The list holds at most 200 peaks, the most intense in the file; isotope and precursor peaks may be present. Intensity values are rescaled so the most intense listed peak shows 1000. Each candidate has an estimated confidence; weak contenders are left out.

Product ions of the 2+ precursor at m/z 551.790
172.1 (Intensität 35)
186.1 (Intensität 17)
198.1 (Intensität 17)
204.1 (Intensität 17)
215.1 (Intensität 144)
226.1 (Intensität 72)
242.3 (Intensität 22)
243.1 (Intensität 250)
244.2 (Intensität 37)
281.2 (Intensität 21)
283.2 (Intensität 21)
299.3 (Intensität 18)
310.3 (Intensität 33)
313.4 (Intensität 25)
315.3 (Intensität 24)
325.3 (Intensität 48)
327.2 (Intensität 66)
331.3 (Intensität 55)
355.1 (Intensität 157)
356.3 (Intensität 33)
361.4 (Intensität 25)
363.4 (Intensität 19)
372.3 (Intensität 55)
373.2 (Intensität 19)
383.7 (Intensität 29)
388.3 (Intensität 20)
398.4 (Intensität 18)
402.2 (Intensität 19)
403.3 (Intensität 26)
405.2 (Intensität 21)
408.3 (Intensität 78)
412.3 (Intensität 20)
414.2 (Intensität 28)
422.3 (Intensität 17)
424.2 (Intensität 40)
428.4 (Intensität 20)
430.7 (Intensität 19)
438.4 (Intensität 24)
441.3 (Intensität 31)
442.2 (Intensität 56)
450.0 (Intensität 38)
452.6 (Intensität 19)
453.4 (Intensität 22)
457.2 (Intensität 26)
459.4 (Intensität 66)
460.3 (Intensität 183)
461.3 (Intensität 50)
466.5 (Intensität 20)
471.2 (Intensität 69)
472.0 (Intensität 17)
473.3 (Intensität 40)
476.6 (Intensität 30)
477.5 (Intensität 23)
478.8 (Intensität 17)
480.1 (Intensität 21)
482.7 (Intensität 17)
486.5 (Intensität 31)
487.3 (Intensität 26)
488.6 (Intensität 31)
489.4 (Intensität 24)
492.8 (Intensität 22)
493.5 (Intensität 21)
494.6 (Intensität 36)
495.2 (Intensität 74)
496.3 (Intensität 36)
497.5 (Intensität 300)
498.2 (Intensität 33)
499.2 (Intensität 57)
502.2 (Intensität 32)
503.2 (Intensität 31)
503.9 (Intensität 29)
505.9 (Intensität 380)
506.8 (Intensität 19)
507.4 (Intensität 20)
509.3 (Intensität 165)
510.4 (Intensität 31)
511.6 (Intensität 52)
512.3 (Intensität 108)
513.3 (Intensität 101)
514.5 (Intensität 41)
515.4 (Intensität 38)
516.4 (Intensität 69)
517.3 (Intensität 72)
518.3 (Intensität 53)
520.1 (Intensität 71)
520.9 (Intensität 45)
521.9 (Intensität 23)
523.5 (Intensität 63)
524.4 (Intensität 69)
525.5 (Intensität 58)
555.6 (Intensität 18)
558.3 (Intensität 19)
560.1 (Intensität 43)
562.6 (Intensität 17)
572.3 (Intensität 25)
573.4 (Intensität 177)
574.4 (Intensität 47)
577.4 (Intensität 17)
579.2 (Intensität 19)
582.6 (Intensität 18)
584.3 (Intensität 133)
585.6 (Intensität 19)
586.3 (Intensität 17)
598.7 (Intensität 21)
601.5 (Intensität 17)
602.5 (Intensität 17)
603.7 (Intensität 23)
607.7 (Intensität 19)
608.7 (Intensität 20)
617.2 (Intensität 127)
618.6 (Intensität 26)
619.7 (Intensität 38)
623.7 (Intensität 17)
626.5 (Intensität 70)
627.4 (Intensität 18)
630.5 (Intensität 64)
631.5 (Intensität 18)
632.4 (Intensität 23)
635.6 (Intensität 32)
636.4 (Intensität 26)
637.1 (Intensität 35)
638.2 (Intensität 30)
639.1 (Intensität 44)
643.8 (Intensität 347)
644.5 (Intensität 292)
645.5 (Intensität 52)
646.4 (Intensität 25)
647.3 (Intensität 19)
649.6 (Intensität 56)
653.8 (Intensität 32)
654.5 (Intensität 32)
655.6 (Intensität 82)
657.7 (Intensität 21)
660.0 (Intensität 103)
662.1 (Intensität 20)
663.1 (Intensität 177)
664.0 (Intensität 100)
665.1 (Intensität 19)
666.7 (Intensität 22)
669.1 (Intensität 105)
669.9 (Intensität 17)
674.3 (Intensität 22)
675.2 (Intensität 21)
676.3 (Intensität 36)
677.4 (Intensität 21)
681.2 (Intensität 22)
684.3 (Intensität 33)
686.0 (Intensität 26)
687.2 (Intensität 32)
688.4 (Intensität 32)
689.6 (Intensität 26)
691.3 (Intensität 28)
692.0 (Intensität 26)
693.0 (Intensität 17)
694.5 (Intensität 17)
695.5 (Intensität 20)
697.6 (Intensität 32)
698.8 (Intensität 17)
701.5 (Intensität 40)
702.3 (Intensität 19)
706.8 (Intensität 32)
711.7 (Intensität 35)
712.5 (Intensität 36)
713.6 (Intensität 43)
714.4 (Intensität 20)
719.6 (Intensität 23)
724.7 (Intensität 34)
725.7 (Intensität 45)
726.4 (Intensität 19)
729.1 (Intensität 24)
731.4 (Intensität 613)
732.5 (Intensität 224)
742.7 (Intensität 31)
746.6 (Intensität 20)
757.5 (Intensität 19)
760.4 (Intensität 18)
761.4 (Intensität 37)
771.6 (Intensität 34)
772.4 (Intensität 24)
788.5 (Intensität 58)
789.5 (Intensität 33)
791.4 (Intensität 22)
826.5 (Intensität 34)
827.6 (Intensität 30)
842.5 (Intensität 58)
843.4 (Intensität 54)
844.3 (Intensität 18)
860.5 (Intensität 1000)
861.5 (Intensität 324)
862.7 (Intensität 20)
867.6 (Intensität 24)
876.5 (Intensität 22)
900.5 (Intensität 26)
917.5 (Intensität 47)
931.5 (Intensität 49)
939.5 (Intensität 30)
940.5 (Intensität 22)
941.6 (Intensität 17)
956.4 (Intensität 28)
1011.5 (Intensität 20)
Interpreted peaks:
- 331.3: y3 +ALK
- 460.3: y4 +E
- 573.4: y5 +I
- 644.5: y6 +A
- 731.4: y7 +S
- 860.5: y8 +E
- 172.1: b1 +(+57.02)-N
- 243.1: b2 +A
- 372.3: b3 +E
- 956.4: b9
- 842.5: y8-H2O
- 226.1: b2-NH3
- 355.1: b3-NH3
- 512.3: b5-H2O
- 939.5: b9-NH3
- 215.1: a2
- 356.3: b3-NH3 isotope
- 373.2: b3 isotope
- 461.3: y4 isotope
- 574.4: y5 isotope
- 645.5: y6 isotope
- 732.5: y7 isotope
- 861.5: y8 isotope
- 940.5: b9-NH3 isotope
Candidate sequences:
1. (+57.02)-NAESAIEALK: medium, 70%
Neutral mass: 1101.565 Da

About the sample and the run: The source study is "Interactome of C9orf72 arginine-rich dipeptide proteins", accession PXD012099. Organism of origin: Drosophila melanogaster. The sample: material: brain (adult neurons); genotype: elavGS-driven polyPR (90-100 repeats) with GSTAP tag; treatment: bait: polyPR; extract: tandem affinity purification (GSTAP). The peptides come from proteins digested with trypsin. Fragmentation by CID; spectra measured on LTQ Orbitrap Velos. Fragments were measured at unit resolution, so match them within 0.5 m/z.